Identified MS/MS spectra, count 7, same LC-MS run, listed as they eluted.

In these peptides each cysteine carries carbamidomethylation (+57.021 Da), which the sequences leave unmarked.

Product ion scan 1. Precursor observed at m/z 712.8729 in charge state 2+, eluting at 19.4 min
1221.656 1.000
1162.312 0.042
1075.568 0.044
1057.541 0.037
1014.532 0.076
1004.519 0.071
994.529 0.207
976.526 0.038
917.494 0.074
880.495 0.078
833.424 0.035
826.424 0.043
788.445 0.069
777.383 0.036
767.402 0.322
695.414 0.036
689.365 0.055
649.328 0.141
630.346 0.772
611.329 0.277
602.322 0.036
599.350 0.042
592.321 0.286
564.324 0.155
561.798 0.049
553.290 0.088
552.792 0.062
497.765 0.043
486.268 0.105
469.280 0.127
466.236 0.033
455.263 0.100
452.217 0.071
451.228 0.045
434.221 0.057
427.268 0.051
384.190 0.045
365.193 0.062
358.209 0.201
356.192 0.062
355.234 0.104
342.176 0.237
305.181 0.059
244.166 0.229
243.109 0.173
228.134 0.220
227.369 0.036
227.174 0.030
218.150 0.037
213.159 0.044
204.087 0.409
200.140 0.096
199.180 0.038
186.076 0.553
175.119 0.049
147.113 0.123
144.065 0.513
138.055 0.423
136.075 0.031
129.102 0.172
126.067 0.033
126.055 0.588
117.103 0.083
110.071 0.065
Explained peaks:
y1 +K: 147.113
y2 +A: 218.150
y3 +S: 305.181
y4 +E: 434.221
y6 +PV: 630.346
y7 +H: 767.402
y8 +I: 880.495
y9 +N: 994.529
y9++: 497.765
y10++ +Q: 561.798
b2 +VQ: 228.134
b3 +N: 342.176
b4 +I: 455.263
b5 +H: 592.321
b6 +P: 689.365
b7 +V: 788.445
b8 +E: 917.494
b9 +S: 1004.519
b10 +A: 1075.568
y1-H2O: 129.102
y9-H2O: 976.526
y10-H2O++: 552.792
y10-NH3++: 553.290
b10-H2O: 1057.541
a2: 200.140
a4: 427.268
a5: 564.324
ox HexNAc fragment: 138.055
ox HexNAc fragment: 144.065
ox HexNAc-H2O: 186.076
ox HexNAc: 204.087
Y0++: 611.329
Y0: 1221.656
QN internal: 243.109
QNI internal: 356.192
NIH internal: 365.193
imm(H): 110.071
Best match: VQNIHPVES(+203.08)AK (0.90)
Modified residues: O-linked sugar of composition HexNAc1 on S9
Measured neutral mass: 1423.731 Da

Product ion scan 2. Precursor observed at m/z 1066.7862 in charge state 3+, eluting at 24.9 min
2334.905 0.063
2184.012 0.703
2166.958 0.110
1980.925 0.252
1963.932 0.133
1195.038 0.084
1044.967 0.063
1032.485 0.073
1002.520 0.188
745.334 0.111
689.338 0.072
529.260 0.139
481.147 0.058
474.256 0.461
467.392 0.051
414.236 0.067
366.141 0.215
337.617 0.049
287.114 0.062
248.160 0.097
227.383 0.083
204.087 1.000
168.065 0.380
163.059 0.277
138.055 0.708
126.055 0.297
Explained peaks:
y2 +TK: 248.160
y4 +PE: 474.256
y6 +SQ: 689.338
b4: 414.236
b5 +D: 529.260
b7 +TD: 745.334
ox HexNAc fragment: 138.055
ox HexNAc-2H2O: 168.065
ox HexNAc: 204.087
ox HexHexNAc: 366.141
Y0: 1980.925
Y1: 2184.012
Best match: GKDLDTDFTNN(+1216.42)ASQPETK isolated at M+1 (0.90)
Modified residues: an N-glycan of composition HexNAc2Hex5 on N11
Measured neutral mass: 3197.337 Da (M+1 peak)

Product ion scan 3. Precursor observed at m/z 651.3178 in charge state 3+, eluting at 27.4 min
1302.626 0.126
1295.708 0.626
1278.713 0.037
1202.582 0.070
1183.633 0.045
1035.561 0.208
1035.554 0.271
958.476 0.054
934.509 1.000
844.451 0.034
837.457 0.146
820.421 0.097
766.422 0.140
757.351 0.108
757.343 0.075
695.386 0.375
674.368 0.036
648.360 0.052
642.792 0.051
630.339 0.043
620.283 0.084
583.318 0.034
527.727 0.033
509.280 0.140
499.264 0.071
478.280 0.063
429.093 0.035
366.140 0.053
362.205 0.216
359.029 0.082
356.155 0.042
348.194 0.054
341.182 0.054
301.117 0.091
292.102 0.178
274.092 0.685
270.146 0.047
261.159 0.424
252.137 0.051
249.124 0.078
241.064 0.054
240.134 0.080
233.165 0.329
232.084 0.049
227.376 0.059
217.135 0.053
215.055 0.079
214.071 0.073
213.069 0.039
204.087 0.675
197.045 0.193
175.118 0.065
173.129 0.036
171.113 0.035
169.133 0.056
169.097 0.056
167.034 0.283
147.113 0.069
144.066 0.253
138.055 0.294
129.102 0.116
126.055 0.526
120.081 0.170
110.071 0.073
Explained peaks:
y1 +K: 147.113
y4 +HTN: 499.264
y6 +PV: 695.386
y6++: 348.194
y7 +A: 766.422
y8 +A: 837.457
b2 +IF: 261.159
b3 +T: 362.205
b9: 934.509
b10 +T: 1035.561
y1-H2O: 129.102
y8-NH3: 820.421
b6-H2O: 583.318
b10-H2O++: 509.280
a2: 233.165
ox HexNAc fragment: 138.055
ox HexNAc fragment: 144.066
ox HexNAc: 204.087
ox NeuAc-H2O: 274.092
ox NeuAc: 292.102
ox HexHexNAc: 366.140
Y0++: 648.360
Y0: 1295.708
PA internal: 169.097
PAA internal: 240.134
FT internal: 249.124
TPA internal: 270.146
TPAA internal: 341.182
imm(H): 110.071
imm(F): 120.081
Best match: IFTPAAPVHTNK with O-linked sugar of composition HexNAc1Hex1NeuAc1 (+656.228 Da) (unlocalised) (0.90)
Measured neutral mass: 1950.932 Da

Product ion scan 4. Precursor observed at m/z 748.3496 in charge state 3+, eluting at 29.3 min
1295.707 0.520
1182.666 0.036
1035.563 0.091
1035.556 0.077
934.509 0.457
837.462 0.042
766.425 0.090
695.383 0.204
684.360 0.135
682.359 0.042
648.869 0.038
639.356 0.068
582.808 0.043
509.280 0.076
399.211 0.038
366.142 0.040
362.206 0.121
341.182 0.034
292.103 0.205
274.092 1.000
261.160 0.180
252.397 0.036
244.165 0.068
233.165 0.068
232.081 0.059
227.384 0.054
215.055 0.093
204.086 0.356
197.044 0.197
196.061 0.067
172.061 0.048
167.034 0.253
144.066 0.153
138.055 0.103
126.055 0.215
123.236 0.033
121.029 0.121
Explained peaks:
y6: 695.383
y7 +A: 766.425
y8 +A: 837.462
y10 +TP: 1035.556
b2 +IF: 261.160
b3 +T: 362.206
b9: 934.509
b10 +T: 1035.563
y11-H2O++: 582.808
b10-H2O++: 509.280
a2: 233.165
ox HexNAc fragment: 138.055
ox HexNAc fragment: 144.066
ox HexNAc: 204.086
ox NeuAc-H2O: 274.092
ox NeuAc: 292.103
ox HexHexNAc: 366.142
Y0: 1295.707
TPAA internal: 341.182
Best match: IFTPAAPVHTNK with O-linked sugar of composition HexNAc1Hex1NeuAc2 (+947.323 Da) (unlocalised) (0.90)
Measured neutral mass: 2242.027 Da

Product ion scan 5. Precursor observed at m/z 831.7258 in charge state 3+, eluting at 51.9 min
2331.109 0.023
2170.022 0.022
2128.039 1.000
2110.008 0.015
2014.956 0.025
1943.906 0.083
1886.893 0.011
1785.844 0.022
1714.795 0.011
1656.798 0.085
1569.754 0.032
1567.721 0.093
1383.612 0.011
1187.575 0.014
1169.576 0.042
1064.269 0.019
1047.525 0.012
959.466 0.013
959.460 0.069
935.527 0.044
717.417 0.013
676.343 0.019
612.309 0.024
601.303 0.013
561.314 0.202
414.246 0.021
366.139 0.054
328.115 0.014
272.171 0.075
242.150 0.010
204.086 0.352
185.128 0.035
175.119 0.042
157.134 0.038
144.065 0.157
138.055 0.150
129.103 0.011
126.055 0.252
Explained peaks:
y1 +R: 175.119
y4 +PAA: 414.246
y5 +F: 561.314
y6 +D: 676.343
y9 +PGE: 959.460
y14: 1569.754
y15 +S: 1656.798
y16 +E: 1785.844
y17 +T: 1886.893
y18 +G: 1943.906
y19 +A: 2014.956
b2 +LA: 185.128
b3 +G: 242.150
b11: 1169.576
b15: 1567.721
b16 +F: 1714.795
a2: 157.134
ox HexNAc fragment: 138.055
ox HexNAc fragment: 144.065
ox HexNAc: 204.086
ox HexHexNAc: 366.139
Y0: 2128.039
Y1: 2331.109
Best match: LAGTESPVREEPGEDFPAAR + O-linked sugar of composition HexNAc1Hex1 (+365.132 Da) (site open) (0.90)
Measured neutral mass: 2492.156 Da

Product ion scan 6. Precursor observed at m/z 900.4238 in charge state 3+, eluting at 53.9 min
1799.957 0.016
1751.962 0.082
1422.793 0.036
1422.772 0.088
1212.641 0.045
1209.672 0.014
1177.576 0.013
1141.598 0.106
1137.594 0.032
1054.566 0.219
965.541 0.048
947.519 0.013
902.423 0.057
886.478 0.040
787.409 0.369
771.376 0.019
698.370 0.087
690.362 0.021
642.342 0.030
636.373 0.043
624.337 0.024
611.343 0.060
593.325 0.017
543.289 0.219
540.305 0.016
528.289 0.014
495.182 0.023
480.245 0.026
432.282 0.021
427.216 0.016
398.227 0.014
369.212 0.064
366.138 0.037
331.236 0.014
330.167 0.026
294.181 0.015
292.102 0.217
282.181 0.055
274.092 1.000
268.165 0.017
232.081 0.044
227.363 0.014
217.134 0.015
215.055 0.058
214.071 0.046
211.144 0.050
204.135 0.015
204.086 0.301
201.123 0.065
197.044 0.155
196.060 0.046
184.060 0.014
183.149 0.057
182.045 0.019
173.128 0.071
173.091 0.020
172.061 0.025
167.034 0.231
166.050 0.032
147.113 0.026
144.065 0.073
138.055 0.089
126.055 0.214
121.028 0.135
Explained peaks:
y1 +K: 147.113
y2 +G: 204.135
y6: 543.289
y7 +F: 690.362
y8 +P: 787.409
y9 +V: 886.478
y11 +PA: 1054.566
y12 +S: 1141.598
y13 +A: 1212.641
y15 +PL: 1422.772
b2 +SL: 201.123
b3 +E: 330.167
b4 +P: 427.216
b5 +L: 540.305
b6 +A: 611.343
b7 +S: 698.370
b10 +PAV: 965.541
b12 +PF: 1209.672
b6-H2O: 593.325
b10-H2O: 947.519
a2: 173.128
ox HexNAc fragment: 138.055
ox HexNAc fragment: 144.065
ox HexNAc: 204.086
ox NeuAc-H2O: 274.092
ox NeuAc: 292.102
ox HexHexNAc: 366.138
Y0: 1751.962
PL-CO internal: 183.149
PL internal: 211.144
PAV internal: 268.165
PLA internal: 282.181
PLAS internal: 369.212
Best match: SLEPLASPAVPFPGGQGK plus O-linked sugar of composition HexNAc1Hex1NeuAc2 (+947.323 Da), site not determined (0.90)
Measured neutral mass: 2698.250 Da

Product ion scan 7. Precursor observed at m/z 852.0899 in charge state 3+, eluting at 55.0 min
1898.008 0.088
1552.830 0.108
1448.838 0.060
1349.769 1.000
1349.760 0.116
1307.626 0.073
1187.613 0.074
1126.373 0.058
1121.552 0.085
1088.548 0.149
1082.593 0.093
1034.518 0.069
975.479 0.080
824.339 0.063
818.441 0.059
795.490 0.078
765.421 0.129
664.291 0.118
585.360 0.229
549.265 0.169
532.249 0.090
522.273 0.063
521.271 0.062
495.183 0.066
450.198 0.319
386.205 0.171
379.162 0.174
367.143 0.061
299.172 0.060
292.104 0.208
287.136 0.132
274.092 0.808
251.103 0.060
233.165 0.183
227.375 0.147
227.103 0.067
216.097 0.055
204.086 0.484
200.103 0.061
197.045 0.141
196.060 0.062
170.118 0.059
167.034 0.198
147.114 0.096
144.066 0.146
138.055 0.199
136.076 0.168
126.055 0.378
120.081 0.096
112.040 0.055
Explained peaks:
y1 +K: 147.114
y5: 585.360
y7 +PI: 795.490
y13: 1349.769
y14 +V: 1448.838
b2 +YS: 251.103
b3 +Q: 379.162
b4 +A: 450.198
b5 +V: 549.265
a5: 521.271
ox HexNAc fragment: 138.055
ox HexNAc fragment: 144.066
ox HexNAc: 204.086
ox NeuAc-H2O: 274.092
ox NeuAc: 292.104
Y0: 1898.008
QA internal: 200.103
SQ internal: 216.097
PE internal: 227.103
SQA internal: 287.136
QAV internal: 299.172
SQAV internal: 386.205
imm(Y): 136.076
Best match: YSQAVPAVTEGPIPEVLK with O-linked sugar of composition HexNAc1Hex1NeuAc1 (+656.228 Da) (unlocalised) (0.90)
Measured neutral mass: 2553.248 Da

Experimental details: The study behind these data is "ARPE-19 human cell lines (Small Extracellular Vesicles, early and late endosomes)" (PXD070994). The sample under study is from Homo sapiens. Sample details: strain: ARPE-19; material: late endosomes; genotype: wild type. Protein cleavage by trypsin. Run on Q Exactive HF.